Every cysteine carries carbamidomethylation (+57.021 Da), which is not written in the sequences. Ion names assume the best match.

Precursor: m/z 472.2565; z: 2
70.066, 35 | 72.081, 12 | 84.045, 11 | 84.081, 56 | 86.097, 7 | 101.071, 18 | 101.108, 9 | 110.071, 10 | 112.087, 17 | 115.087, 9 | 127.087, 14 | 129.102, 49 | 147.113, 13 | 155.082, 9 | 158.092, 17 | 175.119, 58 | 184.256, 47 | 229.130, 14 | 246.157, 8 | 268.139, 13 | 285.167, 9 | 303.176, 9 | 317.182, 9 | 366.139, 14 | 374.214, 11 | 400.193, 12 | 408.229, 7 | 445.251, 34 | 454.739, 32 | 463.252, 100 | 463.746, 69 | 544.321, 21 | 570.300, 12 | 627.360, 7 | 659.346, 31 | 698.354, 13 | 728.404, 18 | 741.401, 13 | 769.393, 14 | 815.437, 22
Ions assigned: y1 +R (175.12) | y2 +A (246.16) | y3 +Q (374.21) | y4 +A (445.25) | y5 +V (544.32) | y6 +D (659.35) | y7++ +R (408.23) | b2 +QR (285.17) | b3 +D (400.19) | b5 +VA (570.30) | b6 +Q (698.35) | b7 +A (769.39) | y1-NH3 (158.09) | y2-NH3 (229.13) | b2-NH3 (268.14) | a1 (101.07) | a7 (741.40) | p-H2O++ (463.25) | p-NH3++ (463.75) | imm(V) (72.08) | imm(Q-NH3) (84.05) | imm(R-NH3) (112.09)
Candidate peptides:
1. QRDVAQAR 99%
Mods: none
Elemental formula: C37H66N16O13
Calculated mass: 942.4995 Da
Precursor mass error: -1.1 ppm
Explained intensity: 58%
Backbone bonds with an ion: 7 of 7
Protein match: Apoptotic chromatin condensation inducer in the nucleus (ACIN1, Q9UKV3)
Precursor neutral mass: 942.498 Da

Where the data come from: Sample source (organism): Homo sapiens. Sample details: material: high-grade serous ovarian tumour tissue; clinical group: high-grade serous ovarian cancer. Enzyme: trypsin. Which fragmentation method? HCD.